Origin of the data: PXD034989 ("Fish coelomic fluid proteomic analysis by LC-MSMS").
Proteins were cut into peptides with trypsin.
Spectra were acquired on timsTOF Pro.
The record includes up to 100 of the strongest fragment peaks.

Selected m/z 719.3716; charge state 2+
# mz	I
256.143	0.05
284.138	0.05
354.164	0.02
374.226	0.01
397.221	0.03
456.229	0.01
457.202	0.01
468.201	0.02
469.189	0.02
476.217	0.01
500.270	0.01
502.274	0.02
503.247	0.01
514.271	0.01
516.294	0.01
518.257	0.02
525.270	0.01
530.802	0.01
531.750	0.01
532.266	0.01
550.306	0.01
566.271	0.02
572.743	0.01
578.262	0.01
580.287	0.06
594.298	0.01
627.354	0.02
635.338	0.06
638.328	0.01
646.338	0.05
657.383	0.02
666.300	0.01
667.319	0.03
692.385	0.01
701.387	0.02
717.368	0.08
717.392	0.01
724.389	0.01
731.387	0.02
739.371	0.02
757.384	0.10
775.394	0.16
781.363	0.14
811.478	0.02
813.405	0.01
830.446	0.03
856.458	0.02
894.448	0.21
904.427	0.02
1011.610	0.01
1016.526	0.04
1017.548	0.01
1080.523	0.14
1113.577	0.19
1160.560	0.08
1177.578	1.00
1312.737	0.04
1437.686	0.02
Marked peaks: y9 (1177.58), y7 (894.45), y9-CH4SO (1113.58), y6 (781.36), y8 (1080.52), y9-NH3 (1160.56), y6-CH4SO (717.37), y9-H2O(2+) (580.29), internal PW-CO (256.14), internal PW (284.14), y8-CH4SO (1016.53), y5 (667.32), internal LPW (397.22), y7-CH4SO (830.45), y4 (566.27), y4-CH4SO (502.27)
Peptide candidates:
1. FLPWLNTFM(ox)RP: very strong
Mods: oxidation on M9; Molecular formula: C70H100N16O15S; Calculated monoisotopic mass: 1436.7275 Da; Intensity explained: 70%; Bonds covered: 6 of 10; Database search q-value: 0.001; Observed mass: 1436.729 Da; Order not fixed by the main ion series: F1-L2, F8-P11